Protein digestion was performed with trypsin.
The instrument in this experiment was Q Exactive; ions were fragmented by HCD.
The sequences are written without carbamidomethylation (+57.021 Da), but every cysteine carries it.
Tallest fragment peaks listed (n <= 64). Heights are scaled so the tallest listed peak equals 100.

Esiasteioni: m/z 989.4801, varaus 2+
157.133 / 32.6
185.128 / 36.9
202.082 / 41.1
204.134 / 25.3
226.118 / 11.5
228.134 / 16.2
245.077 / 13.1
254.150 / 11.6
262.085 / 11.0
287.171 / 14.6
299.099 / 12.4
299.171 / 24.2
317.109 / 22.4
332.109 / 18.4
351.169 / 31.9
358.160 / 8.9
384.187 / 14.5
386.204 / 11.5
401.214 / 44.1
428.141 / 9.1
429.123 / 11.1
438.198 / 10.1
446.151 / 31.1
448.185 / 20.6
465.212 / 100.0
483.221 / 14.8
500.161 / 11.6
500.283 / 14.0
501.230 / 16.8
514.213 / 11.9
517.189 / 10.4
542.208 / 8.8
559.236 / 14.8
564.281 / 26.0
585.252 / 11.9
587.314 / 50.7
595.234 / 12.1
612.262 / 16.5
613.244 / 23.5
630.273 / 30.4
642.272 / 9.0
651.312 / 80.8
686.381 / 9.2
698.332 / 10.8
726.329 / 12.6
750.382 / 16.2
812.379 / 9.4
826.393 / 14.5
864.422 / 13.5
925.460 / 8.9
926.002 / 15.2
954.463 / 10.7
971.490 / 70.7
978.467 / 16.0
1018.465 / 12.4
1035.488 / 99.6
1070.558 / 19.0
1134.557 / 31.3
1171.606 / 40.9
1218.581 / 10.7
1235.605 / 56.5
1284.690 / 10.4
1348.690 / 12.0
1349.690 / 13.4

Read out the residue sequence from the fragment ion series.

With a charge of 2+, the precursor at m/z 989.4801 amounts to 1976.946 Da as a neutral molecule.

y-ion ladder, read starting at the C-terminus, from H2O plus a proton (19.018):
y2 204.134: +185.116 = possibly G + K
y3 351.169: +147.035 = M(+15.99)
y4 465.212: +114.043 = N
y5 564.281: +99.069 = V
y6 651.312: +87.031 = S
y7 750.382: +99.070 = V
y8 864.422: +114.040 = N
y9 978.467: +114.045 = N
y10 1035.488: +57.021 = G
y11 1134.557: +99.069 = V
y12 1235.605: +101.048 = T
y13 1348.690: +113.085 = L/I
Between the last y ion and the whole peptide (MH+): 629.26 = an unassigned stretch

b series read N-terminus first; origin at a proton (1.007):
b2 185.128: +184.121 = possibly A + L/I
b3 299.171: +114.043 = N
b4 386.204: +87.033 = S
b5 501.230: +115.026 = D
b6 630.273: +129.043 = E

Result: [184.121 Da]NSDELTVGNNVSVNM(ox)[185.116 Da], incomplete where a mass is shown. L is written for L/I.

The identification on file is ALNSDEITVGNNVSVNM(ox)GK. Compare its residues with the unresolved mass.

184.121 = AL (calculated 184.121)
185.116 = GK (calculated 185.116)
The peptide's calculated mass is 1976.947 Da.

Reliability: high
Explained peaks: a_2 (157.133), b_2 (185.128), int(NS) (202.082), y_2 (204.134), int(LN) (228.134), int(DE) (245.077), int(NM(ox)) (262.085), y_3-CH4SO (287.171), int(NSD-H2O) (299.099), b_3 (299.171), int(NSD) (317.109), int(SDE) (332.109), y_3 (351.169), int(DEI) (358.160), b_4 (386.204), y_4-CH4SO (401.214), int(NSDE) (446.151), y_4-NH3 (448.185), y_4 (465.212), b_5-H2O (483.221), y_5-CH4SO (500.283), b_5 (501.230), y_5 (564.281), y_6-CH4SO (587.314), b_6-H2O (612.262), b_6-NH3 (613.244), b_6 (630.273), y_6 (651.312), y_7-CH4SO (686.381), b_7-NH3 (726.329), y_7 (750.382), b_8-H2O (826.393), y_8 (864.422), b_9-H2O (925.460), y_10-CH4SO (971.490), y_9 (978.467), y_10-NH3 (1018.465), y_10 (1035.488), y_11-CH4SO (1070.558), y_11 (1134.557), y_12-CH4SO (1171.606), y_12-NH3 (1218.581), y_12 (1235.605), y_13-CH4SO (1284.690), y_13 (1348.690), y_13 isotope (1349.690)